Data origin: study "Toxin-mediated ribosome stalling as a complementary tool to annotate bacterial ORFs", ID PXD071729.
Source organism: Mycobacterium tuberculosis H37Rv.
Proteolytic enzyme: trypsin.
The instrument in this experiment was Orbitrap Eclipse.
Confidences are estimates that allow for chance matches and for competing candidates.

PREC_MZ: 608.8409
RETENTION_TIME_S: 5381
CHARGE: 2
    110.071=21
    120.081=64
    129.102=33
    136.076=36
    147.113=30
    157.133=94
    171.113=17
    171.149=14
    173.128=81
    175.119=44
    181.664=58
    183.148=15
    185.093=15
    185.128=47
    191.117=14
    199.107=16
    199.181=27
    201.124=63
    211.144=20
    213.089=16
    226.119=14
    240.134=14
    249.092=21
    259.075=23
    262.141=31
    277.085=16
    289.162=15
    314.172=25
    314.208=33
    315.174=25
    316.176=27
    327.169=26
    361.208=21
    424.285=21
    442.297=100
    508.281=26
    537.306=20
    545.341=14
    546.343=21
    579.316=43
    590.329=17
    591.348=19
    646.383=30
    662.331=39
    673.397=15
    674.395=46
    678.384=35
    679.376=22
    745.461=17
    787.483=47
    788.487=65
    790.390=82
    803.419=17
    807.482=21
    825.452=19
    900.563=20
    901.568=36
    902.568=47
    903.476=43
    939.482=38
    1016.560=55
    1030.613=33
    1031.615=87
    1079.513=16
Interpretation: TVLIQEMINR 99%
Precursor error: +2.2 ppm
Explained intensity: 21%
Backbone bonds with an ion: 6 of 9
Species: Mycobacterium tuberculosis
Neutral mass: 1215.667 Da
Order not fixed by the main ion series: T1-V2, E6-I8
Peak labels:
173.13: a2
175.12: y1
201.12: b2
289.16: y2
314.21: b3
662.33: y5
790.39: y6
903.48: y7
1016.56: y8